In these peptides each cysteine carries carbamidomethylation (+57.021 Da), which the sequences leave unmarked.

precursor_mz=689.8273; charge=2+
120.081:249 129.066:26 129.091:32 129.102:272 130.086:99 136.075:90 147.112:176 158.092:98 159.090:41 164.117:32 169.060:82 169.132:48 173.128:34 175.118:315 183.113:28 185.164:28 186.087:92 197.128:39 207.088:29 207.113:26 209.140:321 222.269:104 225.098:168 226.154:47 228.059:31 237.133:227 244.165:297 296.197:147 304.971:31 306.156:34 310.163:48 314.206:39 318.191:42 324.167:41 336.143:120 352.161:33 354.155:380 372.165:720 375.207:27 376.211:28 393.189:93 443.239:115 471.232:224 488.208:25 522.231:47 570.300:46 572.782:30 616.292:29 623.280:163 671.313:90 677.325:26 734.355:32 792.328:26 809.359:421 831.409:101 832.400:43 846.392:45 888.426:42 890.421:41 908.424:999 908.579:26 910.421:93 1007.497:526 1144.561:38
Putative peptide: FSHVVWTESMR
Estimated probability: 99%
Modified residues: none; Theoretical neutral mass: 1377.6500 Da; Mass error: -7.2 ppm; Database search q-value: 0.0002; Source protein: Midasin (Mdn1, A2ANY6); Residues: 1356-1366; Observed mass: 1377.640 Da; Residues the ladder does not order: none
Labelled peaks:
* 908.424 = y7
* 372.165 = b3
* 1007.497 = y8
* 809.359 = y6
* 354.155 = b3-H2O
* 209.140 = internal-HV-CO
* 175.118 = y1
* 120.081 = imm. F
* 237.133 = internal-HV
* 471.232 = b4
* 225.098 = internal-SH
* 623.280 = y5
* 443.239 = a4
* 158.092 = y1-NH3
* 393.189 = y3
* 522.231 = y4
* 570.300 = b5
* 324.167 = internal-SHV
* 159.090 = imm. W
* 890.421 = y7-H2O
* 1144.561 = y9
* 306.156 = y2
* 572.782 = y9^2
* 616.292 = y10^2
* 207.088 = internal-SH-H2O
* 207.113 = a2
* 792.328 = y6-NH3

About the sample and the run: The biological material was derived from Mus musculus. The sample was digested using trypsin. Fragmentation was carried out by HCD, with Q Exactive HF as the instrument.